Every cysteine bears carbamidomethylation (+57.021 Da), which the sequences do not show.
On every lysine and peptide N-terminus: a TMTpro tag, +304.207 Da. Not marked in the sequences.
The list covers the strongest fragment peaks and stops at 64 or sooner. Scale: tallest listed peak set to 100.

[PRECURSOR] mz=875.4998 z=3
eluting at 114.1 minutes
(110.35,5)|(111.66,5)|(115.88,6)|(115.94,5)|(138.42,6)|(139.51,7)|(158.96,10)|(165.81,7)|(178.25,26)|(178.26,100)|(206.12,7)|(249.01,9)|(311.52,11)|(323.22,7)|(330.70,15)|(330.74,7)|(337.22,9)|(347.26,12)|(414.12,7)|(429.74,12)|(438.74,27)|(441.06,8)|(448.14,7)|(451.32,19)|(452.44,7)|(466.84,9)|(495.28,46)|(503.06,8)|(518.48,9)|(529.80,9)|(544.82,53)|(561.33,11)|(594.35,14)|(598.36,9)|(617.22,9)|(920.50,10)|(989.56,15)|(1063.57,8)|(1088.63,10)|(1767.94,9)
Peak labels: y1 451.32 | b3 561.33 | y2 598.36 | y6-CH4SO 920.50 | b7 989.56 | b8 1088.63
Candidate sequences:
1. GAQVTDIVVLVVAADDGVM[Oxidation]K 90%
Monoisotopic mass: 2623.4752 Da; Precursor mass error: +0.9 ppm; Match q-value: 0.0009; From protein: Translation initiation factor IF-2, mitochondrial (Mtif2, Q91YJ5); Location: 248-267; Species: Mus musculus; Precursor neutral mass: 2623.478 Da

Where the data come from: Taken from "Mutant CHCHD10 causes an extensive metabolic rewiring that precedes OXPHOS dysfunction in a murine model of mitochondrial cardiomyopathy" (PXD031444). Sampled organism(s): Mus musculus. Recorded for this sample: material: heart. Enzyme: trypsin. Instrument: Orbitrap Fusion Lumos, HCD.